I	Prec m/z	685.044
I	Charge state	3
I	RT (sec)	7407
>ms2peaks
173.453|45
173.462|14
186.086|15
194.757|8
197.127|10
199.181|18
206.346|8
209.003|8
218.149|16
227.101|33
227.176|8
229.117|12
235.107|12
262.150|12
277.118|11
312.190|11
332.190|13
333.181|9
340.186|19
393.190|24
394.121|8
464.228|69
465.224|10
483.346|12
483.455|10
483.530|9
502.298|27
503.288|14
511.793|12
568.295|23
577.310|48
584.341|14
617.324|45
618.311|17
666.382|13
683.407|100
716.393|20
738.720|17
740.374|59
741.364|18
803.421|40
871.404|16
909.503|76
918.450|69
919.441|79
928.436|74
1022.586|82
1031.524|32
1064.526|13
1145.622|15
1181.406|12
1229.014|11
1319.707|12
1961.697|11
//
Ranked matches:
1. KIDQVVPEIIDSVDGLNAK	secure
Molecular formula: C90H153N23O31
Bonds covered: 11 of 18
Protein: Aldehyde-alcohol dehydrogenase (adhE, A0A3E2V859)
Species: Enterocloster citroniae
Residues the ladder does not order: K1-V5, P7-E8, G15-L16, A18-K19
Assigned peaks: 186.086 (int. NA), 197.127 (int. VP), 199.181 (int. II-CO), 218.149 (y2), 227.101 (int. PE), 227.176 (int. II), 229.117 (int. ID), 332.190 (y3), 340.186 (b3-NH3), 502.298 (y5), 503.288 (b9-NH3^2), 511.793 (b9^2), 568.295 (int. PEIID), 584.341 (b5), 617.324 (y6), 666.382 (b6-NH3), 683.407 (b6), 716.393 (y7), 803.421 (y8), 909.503 (b8), 918.450 (y9), 1022.586 (b9), 1031.524 (y10), 1319.707 (b12-H2O)

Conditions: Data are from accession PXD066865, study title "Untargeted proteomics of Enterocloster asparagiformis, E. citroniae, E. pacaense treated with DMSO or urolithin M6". enzyme=trypsin. Instrument | Orbitrap Fusion.